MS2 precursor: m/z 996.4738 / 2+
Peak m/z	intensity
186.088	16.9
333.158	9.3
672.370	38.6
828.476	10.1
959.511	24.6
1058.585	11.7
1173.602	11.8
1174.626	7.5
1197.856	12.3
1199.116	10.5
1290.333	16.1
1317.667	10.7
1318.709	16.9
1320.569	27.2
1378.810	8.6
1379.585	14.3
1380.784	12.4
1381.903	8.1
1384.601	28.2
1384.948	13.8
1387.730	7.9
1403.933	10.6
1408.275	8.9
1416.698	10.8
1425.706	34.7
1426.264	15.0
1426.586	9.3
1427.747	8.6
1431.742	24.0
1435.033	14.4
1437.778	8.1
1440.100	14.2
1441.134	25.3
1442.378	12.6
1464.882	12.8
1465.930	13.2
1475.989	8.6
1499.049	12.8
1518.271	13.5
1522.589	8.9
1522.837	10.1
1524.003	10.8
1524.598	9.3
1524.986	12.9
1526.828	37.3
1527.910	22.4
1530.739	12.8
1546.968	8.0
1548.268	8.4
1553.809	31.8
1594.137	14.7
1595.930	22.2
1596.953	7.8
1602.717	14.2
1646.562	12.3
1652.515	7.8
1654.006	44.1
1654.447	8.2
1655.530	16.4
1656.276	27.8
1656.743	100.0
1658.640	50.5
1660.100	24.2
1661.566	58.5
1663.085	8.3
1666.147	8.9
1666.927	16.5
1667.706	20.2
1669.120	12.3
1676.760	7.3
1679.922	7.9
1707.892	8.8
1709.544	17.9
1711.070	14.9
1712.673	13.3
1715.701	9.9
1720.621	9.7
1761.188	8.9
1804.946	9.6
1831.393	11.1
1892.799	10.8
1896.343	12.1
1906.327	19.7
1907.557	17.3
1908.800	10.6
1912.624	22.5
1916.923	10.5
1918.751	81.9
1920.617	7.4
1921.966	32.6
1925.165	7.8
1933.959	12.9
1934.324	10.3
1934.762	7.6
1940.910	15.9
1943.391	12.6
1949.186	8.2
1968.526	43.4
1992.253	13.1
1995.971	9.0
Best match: ANFENDQDVMRPPFQAL, probability 90%
Modified residues: none | Molecular formula: C87H130N24O28S | Error: +6.2 ppm | Explained intensity: 10% | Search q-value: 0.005 | Measured neutral mass: 1990.933 Da | Order not shown by the fragments: A1-N2, D6-Q7, P12-L17
Ion assignments: y6+ (672.37) | y7+ (828.48) | y8+ (959.51) | y9+ (1058.59) | y10+ (1173.60) | y12+ (1416.70) | y13+ (1530.74) | b2+ (186.09) | b3+ (333.16) | b11+ (1320.57)

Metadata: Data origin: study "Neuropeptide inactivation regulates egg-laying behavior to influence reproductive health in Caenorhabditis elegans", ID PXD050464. The sample was obtained from Caenorhabditis elegans. Sample conditions: material: whole worms (adult hermaphrodites); time: day 2 adult; extract: acidified methanol, hexane delipidated, size-exclusion >700 Da, C18 desalted (endogenous peptides). The peptides under study were measured in the absence of a protease digestion step. MS/MS acquired on Q Exactive.